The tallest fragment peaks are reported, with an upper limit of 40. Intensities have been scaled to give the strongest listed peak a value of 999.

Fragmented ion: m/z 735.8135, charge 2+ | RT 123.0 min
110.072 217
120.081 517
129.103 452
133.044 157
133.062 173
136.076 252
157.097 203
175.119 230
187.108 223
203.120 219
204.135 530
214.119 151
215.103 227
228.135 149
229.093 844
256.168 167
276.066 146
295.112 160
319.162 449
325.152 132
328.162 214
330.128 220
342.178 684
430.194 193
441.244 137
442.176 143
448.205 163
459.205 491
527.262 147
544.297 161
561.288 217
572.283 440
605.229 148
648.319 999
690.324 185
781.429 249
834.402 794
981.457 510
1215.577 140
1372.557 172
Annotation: 204.135 [y2+], 319.162 [y3+], 448.205 [y4+], 561.288 [y5+], 648.319 [y6+], 834.402 [y7+], 215.103 [b2+], 330.128 [b3+], 129.103 [y1-H2O+], 430.194 [y4-H2O+], 187.108 [a2+], 276.066 [internal DC(+57.02)], 120.081 [F immonium], 133.044 [C(cam) immonium]
Candidates:
1) VDDC(+57.02)FWSIEDGK - 0.99
Modifications: carbamidomethylation on C4
Theoretical neutral mass: 1469.6133 Da
Bonds covered: 8 of 11
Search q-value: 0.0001
Stretches of unproven order: V1-D2, C4-F5, G11-K12

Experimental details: The enzyme used for digestion was trypsin. The measurements were made on Q Exactive.